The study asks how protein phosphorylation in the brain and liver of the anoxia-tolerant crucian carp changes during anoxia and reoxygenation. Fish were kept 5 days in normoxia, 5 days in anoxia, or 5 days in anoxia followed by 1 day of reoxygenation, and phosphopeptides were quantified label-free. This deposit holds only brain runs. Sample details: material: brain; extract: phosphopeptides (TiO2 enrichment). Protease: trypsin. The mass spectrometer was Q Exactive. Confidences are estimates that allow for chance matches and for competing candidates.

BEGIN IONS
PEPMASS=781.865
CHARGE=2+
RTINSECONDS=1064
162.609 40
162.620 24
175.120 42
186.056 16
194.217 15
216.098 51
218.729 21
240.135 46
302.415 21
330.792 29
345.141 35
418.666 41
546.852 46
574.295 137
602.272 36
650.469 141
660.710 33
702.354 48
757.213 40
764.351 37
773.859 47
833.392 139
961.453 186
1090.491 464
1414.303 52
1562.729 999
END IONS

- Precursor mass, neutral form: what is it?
  1561.715 Da, from (m/z − 1.00728) × 2.

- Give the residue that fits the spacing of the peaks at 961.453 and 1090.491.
  The peaks are 129.038 apart, matching glutamate (E) with residue mass 129.043.

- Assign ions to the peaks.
  175.120: y1, 574.295: y5, 702.354: y6, 833.392: y7, 961.453: y8, 1090.491: y9, 216.098: b2, 345.141: b3, 1562.729: p

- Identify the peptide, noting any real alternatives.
  1) TNEKEQMQGLNDR: confident

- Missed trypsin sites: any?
  Missed sites: 1, after K4.

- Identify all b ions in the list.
  b2 and b3.

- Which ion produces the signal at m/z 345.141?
  The ion b3 gives the peak at m/z 345.141; it corresponds to the first 3 residues (TNE), charge 1+.

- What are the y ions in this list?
  y1, y5, y6, y7, y8 and y9.